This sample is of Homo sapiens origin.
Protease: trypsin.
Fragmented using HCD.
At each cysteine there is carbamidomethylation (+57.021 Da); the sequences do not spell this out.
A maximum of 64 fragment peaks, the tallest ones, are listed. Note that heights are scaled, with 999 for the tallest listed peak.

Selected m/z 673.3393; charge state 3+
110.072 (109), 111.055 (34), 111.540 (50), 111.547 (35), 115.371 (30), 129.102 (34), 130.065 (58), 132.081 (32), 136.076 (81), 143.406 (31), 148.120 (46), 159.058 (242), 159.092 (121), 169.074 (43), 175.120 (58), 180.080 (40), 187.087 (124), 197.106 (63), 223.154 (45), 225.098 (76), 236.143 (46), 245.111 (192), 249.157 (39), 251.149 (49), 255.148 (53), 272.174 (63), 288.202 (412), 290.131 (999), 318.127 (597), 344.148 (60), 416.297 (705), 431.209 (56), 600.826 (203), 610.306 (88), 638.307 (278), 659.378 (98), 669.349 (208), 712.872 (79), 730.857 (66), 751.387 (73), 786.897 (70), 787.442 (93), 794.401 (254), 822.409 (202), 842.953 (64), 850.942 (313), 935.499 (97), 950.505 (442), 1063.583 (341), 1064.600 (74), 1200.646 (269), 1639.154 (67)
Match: MWIYSHHIYQQDLRK - almost certain
Elemental formula: C93H136N26O23S | Calculated monoisotopic mass: 2016.9992 Da | From protein: RWD domain-containing protein 2A (RWDD2A, Q9UIY3) | Protein positions: 158-172 | Species: Homo sapiens | Order not fixed by the main ion series: M1-W2, Q11-D12, L13-K15
Ions assigned: 290.131 a2, 416.297 y3, 318.127 b2, 950.505 y7, 1063.583 y8, 850.942 y13^2+, 1200.646 y9, 794.401 y12^2+, 669.349 y10^2+, 600.826 y9^2+, 159.092 W immonium, 110.072 H immonium, 659.378 y5, 787.442 y6, 136.076 Y immonium, 712.872 y11^2+, 225.098 internal-SH, 431.209 b3, 251.149 internal-HI, 223.154 internal-HI-28, 129.102 y1-18